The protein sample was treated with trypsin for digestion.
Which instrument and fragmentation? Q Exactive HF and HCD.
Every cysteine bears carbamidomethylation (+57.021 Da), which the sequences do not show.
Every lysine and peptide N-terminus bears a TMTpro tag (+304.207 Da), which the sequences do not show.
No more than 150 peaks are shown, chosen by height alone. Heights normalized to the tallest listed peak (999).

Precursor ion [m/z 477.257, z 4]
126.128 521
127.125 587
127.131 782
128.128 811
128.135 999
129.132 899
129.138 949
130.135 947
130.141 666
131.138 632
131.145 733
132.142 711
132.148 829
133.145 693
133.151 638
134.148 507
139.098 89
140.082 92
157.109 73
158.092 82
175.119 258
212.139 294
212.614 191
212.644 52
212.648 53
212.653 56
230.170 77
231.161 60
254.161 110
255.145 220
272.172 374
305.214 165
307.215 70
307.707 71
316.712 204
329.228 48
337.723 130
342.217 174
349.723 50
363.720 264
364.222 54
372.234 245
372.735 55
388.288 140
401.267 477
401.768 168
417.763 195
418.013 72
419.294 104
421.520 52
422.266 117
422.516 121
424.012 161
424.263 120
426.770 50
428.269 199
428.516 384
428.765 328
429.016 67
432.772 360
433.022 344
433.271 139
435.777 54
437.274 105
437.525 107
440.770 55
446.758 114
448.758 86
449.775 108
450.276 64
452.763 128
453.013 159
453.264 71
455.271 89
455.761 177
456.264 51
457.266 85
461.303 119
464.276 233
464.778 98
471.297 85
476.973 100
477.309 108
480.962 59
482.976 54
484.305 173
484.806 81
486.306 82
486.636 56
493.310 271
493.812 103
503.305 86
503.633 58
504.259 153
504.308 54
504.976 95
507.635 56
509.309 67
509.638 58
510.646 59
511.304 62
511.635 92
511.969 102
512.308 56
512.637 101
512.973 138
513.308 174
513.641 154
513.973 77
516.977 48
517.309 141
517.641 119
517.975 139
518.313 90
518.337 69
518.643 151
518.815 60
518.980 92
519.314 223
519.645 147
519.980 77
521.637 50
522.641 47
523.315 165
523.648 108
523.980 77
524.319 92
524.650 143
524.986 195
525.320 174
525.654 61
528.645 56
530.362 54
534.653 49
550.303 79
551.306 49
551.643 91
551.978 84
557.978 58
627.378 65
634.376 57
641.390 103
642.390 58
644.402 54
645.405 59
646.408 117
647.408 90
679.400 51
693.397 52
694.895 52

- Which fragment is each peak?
  175.119 [y1 +R]; 272.172 [y2 +P]; 401.267 [y4^2+ +PK]; 231.161 [b1^2+ +R]; 518.337 [b2 +G]; 337.723 [b3^2+ +R]; 157.109 [y1-H2O]; 158.092 [y1-NH3]; 254.161 [y2-H2O]; 255.145 [y2-NH3]; 435.777 [y5-H3PO4^2+]; 484.305 [y6-H3PO4^2+]; 372.234 [b4-H3PO4^2+]; 504.259 [b6-H3PO4^2+]; 452.763 [precursor-H3PO4^4+]; 305.214 [whole tag]; 126.128 [reporter ion]; 127.125 [reporter ion]; 127.131 [reporter ion]; 128.128 [reporter ion]; 128.135 [reporter ion]; 129.132 [reporter ion]; 129.138 [reporter ion]; 130.135 [reporter ion]; 130.141 [reporter ion]; 131.138 [reporter ion]; 131.145 [reporter ion]; 132.142 [reporter ion]; 132.148 [reporter ion]; 133.145 [reporter ion]; 133.151 [reporter ion]; 134.148 [reporter ion]; 372.735 [b4-H3PO4^2+ M+1]; 401.768 [y4^2+ M+1]; 453.013 [precursor-H3PO4^4+ M+1]; 453.264 [precursor-H3PO4^4+ M+2]; 484.806 [y6-H3PO4^2+ M+1]

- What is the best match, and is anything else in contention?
  1) RGRS[+79.9663]PS[+79.9663]PKPR, probability 99%

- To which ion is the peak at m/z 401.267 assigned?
  Peak m/z 401.267 -> y4^2+: the last 4 residues (PKPR), charge 2+.

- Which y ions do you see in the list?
  y1, y2 and y4.